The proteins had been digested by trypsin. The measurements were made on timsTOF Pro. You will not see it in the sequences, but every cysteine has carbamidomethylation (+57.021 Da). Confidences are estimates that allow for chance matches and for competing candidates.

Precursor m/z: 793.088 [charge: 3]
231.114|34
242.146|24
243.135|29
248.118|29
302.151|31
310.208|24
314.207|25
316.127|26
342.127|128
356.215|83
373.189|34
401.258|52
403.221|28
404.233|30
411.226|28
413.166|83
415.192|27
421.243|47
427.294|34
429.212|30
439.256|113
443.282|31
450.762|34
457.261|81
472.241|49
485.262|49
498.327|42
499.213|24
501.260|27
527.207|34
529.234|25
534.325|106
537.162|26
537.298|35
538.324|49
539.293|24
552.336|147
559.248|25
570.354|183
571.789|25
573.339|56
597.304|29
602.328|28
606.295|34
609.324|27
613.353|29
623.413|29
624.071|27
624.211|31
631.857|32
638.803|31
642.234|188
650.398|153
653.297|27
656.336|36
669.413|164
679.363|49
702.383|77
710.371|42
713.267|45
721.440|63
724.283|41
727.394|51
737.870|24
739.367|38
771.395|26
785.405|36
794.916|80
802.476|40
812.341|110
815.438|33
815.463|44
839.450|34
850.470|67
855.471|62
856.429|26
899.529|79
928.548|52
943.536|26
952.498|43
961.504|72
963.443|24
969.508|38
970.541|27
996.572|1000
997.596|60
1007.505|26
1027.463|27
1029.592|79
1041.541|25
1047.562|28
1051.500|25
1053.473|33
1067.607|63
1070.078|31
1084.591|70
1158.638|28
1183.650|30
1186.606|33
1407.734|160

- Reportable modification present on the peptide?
  No, there is none to report.

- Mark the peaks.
  802.48 [y8] | 899.53 [y9] | 996.57 [y10] | 1067.61 [y11] | 656.34 [y13++] | 243.14 [b2] | 356.22 [b3] | 457.26 [b4] | 570.35 [b5] | 669.41 [b6] | 855.47 [b8] | 969.51 [b9] | 439.26 [b4-H2O] | 552.34 [b5-H2O] | 952.50 [b9-NH3] | 314.21 [int(TLV)] | 342.13 [int(PED)] | 413.17 [int(PEDA)] | 537.30 [int(PPALSA)]

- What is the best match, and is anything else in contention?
    EILTLVADNPEDAPPALSALAEK (99%)